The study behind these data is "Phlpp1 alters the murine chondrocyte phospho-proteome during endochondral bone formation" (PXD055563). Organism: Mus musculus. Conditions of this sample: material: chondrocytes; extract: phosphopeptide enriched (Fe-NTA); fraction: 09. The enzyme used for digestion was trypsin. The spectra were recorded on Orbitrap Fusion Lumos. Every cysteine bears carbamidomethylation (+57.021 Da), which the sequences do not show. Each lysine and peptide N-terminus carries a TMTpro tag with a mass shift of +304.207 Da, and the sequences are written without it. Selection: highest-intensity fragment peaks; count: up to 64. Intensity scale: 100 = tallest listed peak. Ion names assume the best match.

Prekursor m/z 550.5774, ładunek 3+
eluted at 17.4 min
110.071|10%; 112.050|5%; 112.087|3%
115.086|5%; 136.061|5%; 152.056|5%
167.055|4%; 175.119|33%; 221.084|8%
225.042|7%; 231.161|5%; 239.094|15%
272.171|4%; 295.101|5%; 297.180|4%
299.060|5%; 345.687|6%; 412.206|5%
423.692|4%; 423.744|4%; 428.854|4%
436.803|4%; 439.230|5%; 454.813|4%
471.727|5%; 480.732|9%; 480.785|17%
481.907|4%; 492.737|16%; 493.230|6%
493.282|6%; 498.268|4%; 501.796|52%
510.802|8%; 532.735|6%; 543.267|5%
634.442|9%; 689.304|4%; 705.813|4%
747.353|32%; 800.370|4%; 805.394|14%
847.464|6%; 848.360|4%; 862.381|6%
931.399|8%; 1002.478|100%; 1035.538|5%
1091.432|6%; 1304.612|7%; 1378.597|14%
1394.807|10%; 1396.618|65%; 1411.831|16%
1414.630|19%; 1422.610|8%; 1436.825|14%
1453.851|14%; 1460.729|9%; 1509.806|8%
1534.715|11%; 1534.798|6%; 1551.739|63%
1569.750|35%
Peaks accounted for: 175.119 [y1], 747.353 [y7], 805.394 [b4-H3PO4], 110.071 [immonium H], 931.399 [y9-H3PO4], 1091.432 [y10-H3PO4], 345.687 [b3-H3PO4^2], 862.381 [y8], 231.161 [b1^2], 439.230 [y3], 112.087 [immonium R-NH3]
Putative peptide: RCS(+79.97)DGGGHTYR - very high, 99%
Mods: phosphorylation on S3; Error: +0.1 ppm; Explained intensity: 16%; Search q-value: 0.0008; Protein match: Transcriptional activator GLI3 (Gli3, Q61602); Residues: 978-988; Residues whose order the peaks leave open: C2-S3, G5-H8, T9-Y10